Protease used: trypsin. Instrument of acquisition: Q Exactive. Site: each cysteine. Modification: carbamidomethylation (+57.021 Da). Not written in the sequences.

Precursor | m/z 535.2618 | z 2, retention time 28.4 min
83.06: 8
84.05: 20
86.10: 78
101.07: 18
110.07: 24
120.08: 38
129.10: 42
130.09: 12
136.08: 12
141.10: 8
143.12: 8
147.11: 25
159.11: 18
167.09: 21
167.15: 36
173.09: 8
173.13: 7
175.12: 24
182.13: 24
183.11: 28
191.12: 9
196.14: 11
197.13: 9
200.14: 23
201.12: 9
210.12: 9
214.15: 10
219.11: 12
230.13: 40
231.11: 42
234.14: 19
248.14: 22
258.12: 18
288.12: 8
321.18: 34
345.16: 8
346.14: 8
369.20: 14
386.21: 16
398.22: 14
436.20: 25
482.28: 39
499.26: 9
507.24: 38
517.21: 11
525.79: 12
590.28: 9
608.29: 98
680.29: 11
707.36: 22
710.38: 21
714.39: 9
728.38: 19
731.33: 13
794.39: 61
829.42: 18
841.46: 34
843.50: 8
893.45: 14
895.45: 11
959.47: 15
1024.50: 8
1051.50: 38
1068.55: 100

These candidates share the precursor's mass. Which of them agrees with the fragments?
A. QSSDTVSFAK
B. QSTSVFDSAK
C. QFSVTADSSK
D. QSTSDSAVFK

C fits best. Matches (b and y ions) = 1 for A, 1 for B, 8 for C and 1 for D.

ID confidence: confident
Fragment annotation:
* 147.11 = y1
* 234.14 = y2
* 321.18 = y3
* 436.20 = y4
* 507.24 = y5
* 608.29 = y6
* 707.36 = y7
* 794.39 = y8
* 129.10 = y1-18
* 130.09 = y1-17
* 590.28 = y6-18
* 258.12 = b2-18
* 345.16 = b3-18
* 346.14 = b3-17
* 731.33 = b7-18
* 101.07 = a1
* 248.14 = a2
* 288.12 = int. TAD
* 84.05 = immonium Q-17
* 120.08 = immonium F
Probably mixed in: VTQLHEANPMLGHR (3+, m/z 534.94): y1 175.12, b2 201.12, y3 369.20, y4 482.28, y6 710.38, b8 893.45, y8 895.45, y9 1024.50